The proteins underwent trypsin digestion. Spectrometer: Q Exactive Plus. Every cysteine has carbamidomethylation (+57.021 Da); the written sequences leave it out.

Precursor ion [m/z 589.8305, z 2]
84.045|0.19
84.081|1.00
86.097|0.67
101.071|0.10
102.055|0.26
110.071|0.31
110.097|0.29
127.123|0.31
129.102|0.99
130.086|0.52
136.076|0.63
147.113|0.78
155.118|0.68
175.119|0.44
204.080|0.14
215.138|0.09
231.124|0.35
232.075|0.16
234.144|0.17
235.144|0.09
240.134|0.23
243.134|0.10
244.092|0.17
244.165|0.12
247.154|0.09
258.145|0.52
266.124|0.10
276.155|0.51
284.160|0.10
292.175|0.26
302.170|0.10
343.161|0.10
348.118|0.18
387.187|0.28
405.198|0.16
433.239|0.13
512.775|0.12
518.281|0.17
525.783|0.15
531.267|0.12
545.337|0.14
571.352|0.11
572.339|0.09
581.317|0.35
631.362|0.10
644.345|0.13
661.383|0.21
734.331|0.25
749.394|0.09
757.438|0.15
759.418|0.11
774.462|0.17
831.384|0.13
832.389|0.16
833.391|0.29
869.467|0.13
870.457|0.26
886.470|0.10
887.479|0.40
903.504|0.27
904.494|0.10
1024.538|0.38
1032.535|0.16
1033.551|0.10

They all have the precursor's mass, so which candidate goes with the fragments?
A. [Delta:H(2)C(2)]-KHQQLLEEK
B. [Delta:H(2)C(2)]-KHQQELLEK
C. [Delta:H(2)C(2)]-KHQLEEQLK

It is A, [Delta:H(2)C(2)]-KHQQLLEEK.

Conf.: probable
Matched peaks: 84.045 is imm. E-H2O; 84.081 is imm. K-NH3; 86.097 is imm. L/I; 101.071 is imm. Q; 102.055 is imm. E; 110.071 is imm. H; 127.123 is a1; 129.102 is y1-H2O; 130.086 is y1-NH3; 147.113 is y1; 155.118 is b1; 215.138 is internal LE-CO; 243.134 is internal LE; 258.145 is y2-H2O; 266.124 is internal HQ; 276.155 is y2; 292.175 is b2; 387.187 is y3-H2O; 405.198 is y3; 512.775 is y8^2+; 518.281 is y4; 531.267 is b4-NH3; 581.317 is prec-NH3^2+; 631.362 is y5; 644.345 is b5-NH3; 661.383 is b5; 757.438 is b6-NH3; 759.418 is y6; 774.462 is b6; 869.467 is y7-H2O; 870.457 is y7-NH3; 886.470 is b7-NH3; 887.479 is y7; 903.504 is b7; 1024.538 is y8; 1032.535 is b8